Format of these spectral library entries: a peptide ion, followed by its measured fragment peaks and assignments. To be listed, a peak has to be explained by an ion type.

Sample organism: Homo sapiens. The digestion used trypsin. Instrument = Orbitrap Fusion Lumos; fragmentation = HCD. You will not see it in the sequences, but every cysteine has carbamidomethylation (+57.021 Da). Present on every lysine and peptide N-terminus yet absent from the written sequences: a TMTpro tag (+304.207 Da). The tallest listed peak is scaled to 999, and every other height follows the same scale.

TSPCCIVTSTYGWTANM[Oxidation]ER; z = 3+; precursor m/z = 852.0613
136.0755 134 imm(Y)
159.0914 92 imm(W)
175.1186 136 y1
305.2139 113 cleaved tag
406.2614 137 b1
475.2830 148 b2-H2O
493.2935 704 b2
501.2409 80 y4-CH4SO
565.2391 127 y4
572.2773 142 y5-CH4SO
636.2758 226 y5
673.3253 215 y6-CH4SO
737.3235 320 y6
750.3762 436 b4
859.4045 218 y7-CH4SO
882.4122 117 a5
910.4061 999 b5
916.4250 731 y8-CH4SO
923.4017 233 y7
980.4229 757 y8
995.4957 111 a6
1023.4896 675 b6
1079.4873 408 y9-CH4SO
1122.5576 343 b7
1143.4852 361 y9
1180.5348 159 y10-CH4SO
1223.6044 108 b8
1244.5321 132 y10
1267.5669 283 y11-CH4SO
1331.5648 177 y11
1368.6144 289 y12-CH4SO
1432.6116 217 y12
1467.6821 109 y13-CH4SO
Probability: 0.99

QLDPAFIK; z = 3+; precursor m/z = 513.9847
120.0805 393 imm(F)
305.2137 134 cleaved tag
433.2718 163 b1
451.3190 999 y1
546.3563 68 b2
564.4028 326 y2
661.3827 484 b3
711.4713 124 y3
829.4718 227 b5
Probability: 0.99

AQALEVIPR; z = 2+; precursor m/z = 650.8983
175.1187 485 y1
255.1447 653 y2-NH3
272.1714 783 y2
305.2142 383 cleaved tag
348.2563 233 a1
368.2272 211 y3-NH3
376.2514 564 b1
484.3239 621 y4
504.3096 312 b2
575.3465 471 b3
688.4310 217 b4
797.4843 155 y7
817.4730 999 b5
916.5406 607 b6
925.5467 143 y8
1029.6249 215 b7
Probability: 0.99

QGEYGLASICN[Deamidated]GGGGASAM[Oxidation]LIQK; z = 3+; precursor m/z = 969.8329
136.0753 38 imm(Y)
219.0790 57 int(AM[Oxidation])
305.2135 89 cleaved tag
306.1111 60 int(SAM[Oxidation])
332.1626 44 int(AM[Oxidation]L)
333.0856 53 int(CN[Deamidated]G)
390.1069 34 int(CN[Deamidated]GG)
419.1947 59 int(SAM[Oxidation]L)
433.2719 197 b1
451.3190 625 y1
490.2937 64 b2
561.3671 117 y2-H2O
562.3508 291 y2-NH3
579.3774 999 y2
591.3409 50 y8^2
619.3360 351 b3
692.4614 593 y3
754.4037 49 a4
782.3990 295 b4
805.5453 346 y4
839.4203 715 b5
888.5821 157 y5-CH4SO
924.5099 129 a6
952.5038 599 b6
952.5804 159 y5
959.6193 100 y6-CH4SO
1023.5407 669 b7
1023.6168 100 y6
1046.6500 135 y7-CH4SO
1082.5771 39 a8
1092.5623 472 b8-H2O
1110.5720 408 b8
1110.6519 139 y7
1117.6874 36 y8-CH4SO
1181.6837 33 y8
1195.6611 56 a9
1205.6462 393 b9-H2O
1223.6567 278 b9
1238.7067 50 y9
1295.7303 46 y10
1352.7506 36 y11
1355.6924 42 a10
1383.6871 156 b10
1409.7723 36 y12
1460.7975 40 y13-CH4SO
1498.7172 60 b11
1524.7980 49 y13
1525.8033 51 y13 13C
1555.7355 43 b12
1620.8280 39 y14-CH4SO
1684.8280 51 y14
Probability: 0.99

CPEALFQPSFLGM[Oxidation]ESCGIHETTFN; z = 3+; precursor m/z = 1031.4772
110.0710 38 imm(H)
120.0804 498 imm(F)
167.0810 70 int(PS-H2O)
185.0915 60 int(PS)
227.1019 77 int(PE)
267.1081 73 int(HE)
276.1336 141 int(FQ)
280.1285 78 y2
298.1389 84 int(PEA)
305.2137 72 cleaved tag
314.1494 140 int(PSF-H2O)
332.1598 115 int(PSF)
437.2490 38 a1
465.2442 599 b1
691.3390 289 b3
731.3011 40 y6-NH3
734.3813 63 a4
748.3246 148 y6
762.3763 999 b4
875.4599 909 b5
994.5330 61 a6
1022.5281 431 b6
1078.4615 47 y9
1122.5908 56 a7
1150.5865 511 b7
1165.4917 60 y10
1294.5334 36 y11
1434.5947 77 y13-CH4SO
1498.5906 77 y13
Probability: 0.99